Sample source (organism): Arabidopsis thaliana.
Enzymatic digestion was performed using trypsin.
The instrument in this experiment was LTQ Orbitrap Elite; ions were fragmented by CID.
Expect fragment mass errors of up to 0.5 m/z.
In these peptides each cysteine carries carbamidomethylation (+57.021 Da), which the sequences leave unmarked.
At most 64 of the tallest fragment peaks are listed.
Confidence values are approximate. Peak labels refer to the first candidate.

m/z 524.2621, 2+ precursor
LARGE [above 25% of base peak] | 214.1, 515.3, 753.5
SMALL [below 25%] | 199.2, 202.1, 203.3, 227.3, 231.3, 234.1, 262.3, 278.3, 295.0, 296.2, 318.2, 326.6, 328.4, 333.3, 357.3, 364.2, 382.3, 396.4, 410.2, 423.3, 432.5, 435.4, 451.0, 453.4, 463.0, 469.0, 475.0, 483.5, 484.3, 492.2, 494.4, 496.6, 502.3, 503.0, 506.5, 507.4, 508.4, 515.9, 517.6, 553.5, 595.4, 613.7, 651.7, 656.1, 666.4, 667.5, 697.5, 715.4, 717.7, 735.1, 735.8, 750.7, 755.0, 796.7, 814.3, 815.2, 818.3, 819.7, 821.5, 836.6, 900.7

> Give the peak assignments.
234.1 -> y2 +SK, 333.3 -> y3 +V, 595.4 -> y5 +YV, 666.4 -> y6 +A, 753.5 -> y7 +S, 295.0 -> b2 +FM(+15.99), 382.3 -> b3 +S, 715.4 -> b6 +AYV, 814.3 -> b7 +V, 364.2 -> b3-H2O, 515.3 -> precursor-H2O^2+, 667.5 -> y6 iso1, 815.2 -> b7 iso1

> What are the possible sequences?
FM(+15.99)SAYVVSK (very high, 99%)